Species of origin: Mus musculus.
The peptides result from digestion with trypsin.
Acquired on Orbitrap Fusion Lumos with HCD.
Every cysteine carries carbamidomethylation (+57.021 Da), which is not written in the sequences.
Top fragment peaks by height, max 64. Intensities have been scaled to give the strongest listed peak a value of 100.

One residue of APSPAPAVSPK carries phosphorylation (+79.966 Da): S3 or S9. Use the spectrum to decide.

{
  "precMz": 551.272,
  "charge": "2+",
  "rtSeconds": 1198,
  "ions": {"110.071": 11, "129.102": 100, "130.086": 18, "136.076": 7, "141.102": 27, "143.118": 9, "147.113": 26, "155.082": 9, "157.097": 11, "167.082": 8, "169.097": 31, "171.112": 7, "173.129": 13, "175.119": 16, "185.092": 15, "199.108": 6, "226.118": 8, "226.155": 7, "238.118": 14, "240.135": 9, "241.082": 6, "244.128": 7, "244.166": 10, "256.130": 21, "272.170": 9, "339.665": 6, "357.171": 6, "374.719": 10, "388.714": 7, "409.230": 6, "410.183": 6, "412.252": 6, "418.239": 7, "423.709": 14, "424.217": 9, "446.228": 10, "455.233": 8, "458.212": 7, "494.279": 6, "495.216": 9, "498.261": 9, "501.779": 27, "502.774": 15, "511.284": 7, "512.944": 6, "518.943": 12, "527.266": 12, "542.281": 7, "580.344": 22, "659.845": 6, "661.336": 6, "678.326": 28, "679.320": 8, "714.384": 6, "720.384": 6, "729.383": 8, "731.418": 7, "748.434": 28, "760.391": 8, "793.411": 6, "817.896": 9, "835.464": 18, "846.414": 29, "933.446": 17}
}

With the modification on S9 there is a fit to b(3) at 256.130, y(6) at 678.326 and y(8) at 846.414; with it on S3 there is not. The site of modification is S9; the peptide is APSPAPAVS(ph)PK.

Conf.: very high
Annotated peaks: 129.102: y(1)-H2O | 130.086: y(1)-NH3 | 141.102: a(2) | 143.118: internal-AV-CO | 147.113: y(1) | 157.097: internal-PS-CO | 167.082: internal-PS-H2O | 169.097: b(2) | 171.112: internal-AV | 185.092: internal-PS | 226.155: y(2)-H2O | 238.118: b(3)-H2O | 240.135: internal-APA | 244.166: y(2) | 256.130: b(3) | 339.665: y(6)^2 | 374.719: y(8)-H3PO4^2 | 412.252: y(4)-H3PO4 | 418.239: y(9)-H3PO4^2 | 423.709: y(8)^2 | 424.217: b(5) | 580.344: y(6)-H3PO4 | 678.326: y(6) | 748.434: y(8)-H3PO4 | 760.391: b(9)-H3PO4 | 835.464: y(9)-H3PO4 | 846.414: y(8) | 933.446: y(9)